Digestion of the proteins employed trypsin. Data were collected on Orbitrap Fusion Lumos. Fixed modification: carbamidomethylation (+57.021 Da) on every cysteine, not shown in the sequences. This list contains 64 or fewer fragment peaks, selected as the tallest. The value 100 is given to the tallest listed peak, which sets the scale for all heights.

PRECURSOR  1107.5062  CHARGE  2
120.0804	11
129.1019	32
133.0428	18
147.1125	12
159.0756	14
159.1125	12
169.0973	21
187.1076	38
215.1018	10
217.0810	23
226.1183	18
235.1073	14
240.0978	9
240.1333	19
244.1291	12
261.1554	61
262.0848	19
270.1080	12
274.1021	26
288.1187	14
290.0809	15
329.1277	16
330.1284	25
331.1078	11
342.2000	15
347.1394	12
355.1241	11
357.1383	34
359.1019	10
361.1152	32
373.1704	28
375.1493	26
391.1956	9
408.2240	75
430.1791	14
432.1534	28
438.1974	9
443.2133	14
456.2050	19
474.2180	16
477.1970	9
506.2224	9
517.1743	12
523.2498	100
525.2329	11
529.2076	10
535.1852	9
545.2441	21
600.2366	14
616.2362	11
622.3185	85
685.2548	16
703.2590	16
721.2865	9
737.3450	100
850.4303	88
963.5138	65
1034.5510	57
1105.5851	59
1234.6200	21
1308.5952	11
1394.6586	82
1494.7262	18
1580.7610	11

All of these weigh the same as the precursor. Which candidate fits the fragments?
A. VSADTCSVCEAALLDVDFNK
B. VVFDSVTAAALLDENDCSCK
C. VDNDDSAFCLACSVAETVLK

The answer is A. Matched ions (b and y): 17 for A, 1 for B and 2 for C.

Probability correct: 99%
Peak assignments: 737.3450: y6, 523.2498: y4, 850.4303: y7, 622.3185: y5, 1394.6586: y12, 408.2240: y3, 963.5138: y8, 261.1554: y2, 1105.5851: y10, 1034.5510: y9, 187.1076: b2, 361.1152: int CEA, 129.1019: y1-H2O, 373.1704: b4, 432.1534: int CEAA, 375.1493: int SADT, 274.1021: int SAD, 330.1284: int DVD, 217.0810: int DT, 1234.6200: y11, 169.0973: b2-H2O, 262.0848: int TC, 456.2050: b5-H2O, 240.1333: b3-H2O, 133.0428: Imm-C(cam), 329.1277: int CSV-H2O, 474.2180: b5, 342.2000: int LLD, 290.0809: int CE, 288.1187: int ADT, 159.0756: int SA, 443.2133: int LDVD, 244.1291: y2-NH3, 159.1125: a2, 347.1394: int CSV, 147.1125: y1, 270.1080: int ADT-H2O, 120.0804: Imm-F, 1580.7610: y14, 616.2362: b6-H2O, 215.1018: int DV, 721.2865: b7, 391.1956: y3-NH3, 506.2224: y4-NH3, 477.1970: int DVDF